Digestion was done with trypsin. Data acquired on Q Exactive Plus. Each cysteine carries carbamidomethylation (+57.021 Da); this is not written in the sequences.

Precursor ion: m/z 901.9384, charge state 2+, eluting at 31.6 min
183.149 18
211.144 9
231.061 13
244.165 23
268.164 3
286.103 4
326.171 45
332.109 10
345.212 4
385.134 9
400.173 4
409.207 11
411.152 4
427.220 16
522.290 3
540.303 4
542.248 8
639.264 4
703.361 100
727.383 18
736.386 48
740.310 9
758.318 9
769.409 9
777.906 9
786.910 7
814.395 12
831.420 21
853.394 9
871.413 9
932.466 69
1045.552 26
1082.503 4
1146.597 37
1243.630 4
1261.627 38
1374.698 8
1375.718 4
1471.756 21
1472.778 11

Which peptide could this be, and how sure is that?
DDTPLDTLTQPSSSTPK
Est. probability: 99%
Competing matches: none

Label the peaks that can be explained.
703.361 (y7), 932.466 (y9), 736.386 (y14^2+), 326.171 (int PLD), 1261.627 (y12), 1146.597 (y11), 1045.552 (y10), 244.165 (y2), 831.420 (y8), 1471.756 (y14), 183.149 (int PL-CO), 727.383 (y14-H2O^2+), 427.220 (int DTPL), 231.061 (b2), 814.395 (y8-NH3), 332.109 (b3), 853.394 (b8-H2O), 777.906 (y15-H2O^2+), 211.144 (int PL), 758.318 (b7), 740.310 (b7-H2O), 1374.698 (y13), 542.248 (b5), 786.910 (y15^2+), 540.303 (int PLDTL), 639.264 (b6-H2O), 411.152 (b4-H2O), 1082.503 (b10-H2O), 345.212 (y3)

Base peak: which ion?
Assignment for m/z 703.361: y7, i.e. the last 7 residues (PSSSTPK), charge 1+.